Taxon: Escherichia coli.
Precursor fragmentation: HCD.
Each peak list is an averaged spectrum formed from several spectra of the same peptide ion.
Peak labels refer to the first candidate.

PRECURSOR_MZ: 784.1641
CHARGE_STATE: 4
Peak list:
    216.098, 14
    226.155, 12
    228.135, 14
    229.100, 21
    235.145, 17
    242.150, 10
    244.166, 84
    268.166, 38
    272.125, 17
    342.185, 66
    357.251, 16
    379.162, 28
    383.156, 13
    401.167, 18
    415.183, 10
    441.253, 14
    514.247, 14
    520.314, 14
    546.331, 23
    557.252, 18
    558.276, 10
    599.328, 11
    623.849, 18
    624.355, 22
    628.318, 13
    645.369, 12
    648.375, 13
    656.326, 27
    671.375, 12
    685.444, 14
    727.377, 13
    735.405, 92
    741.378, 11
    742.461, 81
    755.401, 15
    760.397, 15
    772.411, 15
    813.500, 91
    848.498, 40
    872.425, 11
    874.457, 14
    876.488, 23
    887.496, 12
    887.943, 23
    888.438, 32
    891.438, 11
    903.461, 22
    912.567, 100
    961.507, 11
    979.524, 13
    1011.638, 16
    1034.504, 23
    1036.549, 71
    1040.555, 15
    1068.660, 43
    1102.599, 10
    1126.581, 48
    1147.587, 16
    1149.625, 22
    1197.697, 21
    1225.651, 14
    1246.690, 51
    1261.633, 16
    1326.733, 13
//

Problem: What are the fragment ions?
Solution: 244.166: y2 +PK, 357.251: y3 +L, 520.314: y4 +Y, 648.375: y5 +Q, 735.405: y6 +S, 848.498: y7 +I, 979.524: y8 +M, 1036.549: y9 +G, 1149.625: y10 +L, 1246.690: y11 +P, 623.849: y11^2, 671.375: b6, 903.461: b8 +TM, 1034.504: b9 +M, 887.943: b16^2, 226.155: y2-H2O, 755.401: b7-NH3, 1040.555: b19-H2O^2, 268.166: internal PLG, 379.162: internal SQY, 415.183: internal EGVE, 599.328: internal PLGMIS, 624.355: y11^2 13C, 888.438: b16^2 13C

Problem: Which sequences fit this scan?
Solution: IKNSVETMMVNLEGVEIPLGMISQYLPK (confident, 99%)

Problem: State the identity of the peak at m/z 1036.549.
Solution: Peak at m/z 1036.549, assigned y9: the last 9 residues (GMISQYLPK), charge 1+.

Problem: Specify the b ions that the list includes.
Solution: b6, b8, b9 and b16.

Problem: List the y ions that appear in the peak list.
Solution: y2, y3, y4, y5, y6, y7, y8, y9, y10 and y11.